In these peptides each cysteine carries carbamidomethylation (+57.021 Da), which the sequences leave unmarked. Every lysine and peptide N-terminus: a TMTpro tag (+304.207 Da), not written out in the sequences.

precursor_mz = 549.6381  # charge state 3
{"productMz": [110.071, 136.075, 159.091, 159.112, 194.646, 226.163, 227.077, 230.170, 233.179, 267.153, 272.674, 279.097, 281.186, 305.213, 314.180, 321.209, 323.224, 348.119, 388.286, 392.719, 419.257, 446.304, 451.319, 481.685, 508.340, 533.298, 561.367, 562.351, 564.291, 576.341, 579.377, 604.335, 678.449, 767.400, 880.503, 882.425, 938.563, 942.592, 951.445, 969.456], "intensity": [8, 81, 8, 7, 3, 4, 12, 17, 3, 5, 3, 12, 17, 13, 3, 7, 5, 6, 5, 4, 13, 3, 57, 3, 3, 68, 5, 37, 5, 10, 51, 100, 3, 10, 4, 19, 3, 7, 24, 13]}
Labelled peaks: 451.319 [y1]; 226.163 [y1^2]; 579.377 [y2]; 678.449 [y3]; 880.503 [y5]; 419.257 [b1]; 533.298 [b2]; 604.335 [b3]; 767.400 [b4]; 882.425 [b5]; 969.456 [b6]; 561.367 [y2-H2O]; 562.351 [y2-NH3]; 951.445 [b6-H2O]; 576.341 [a3]; 279.097 [int YD]; 136.075 [imm. Y]; 305.213 [cleaved tag]
Call: NNAYDSVQK
Match confidence: near certain
PTMs: only the fixed ones
Chemical formula: C59[13C]14H117N15[15N]4O23
Monoisotopic mass: 1645.8921 Da
Precursor mass error: +0.2 ppm
Explained intensity: 79%
Cleavages seen: 8 of 8
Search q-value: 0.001
Specificity: one end was not made by the enzyme
Stretches of unproven order: none

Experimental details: Peptides were produced with trypsin as the protease. The mass spectrometer used for acquisition was Orbitrap Exploris 480. The peak lists were processed by MaxQuant, which moves fragments of known charge to their 1+ m/z.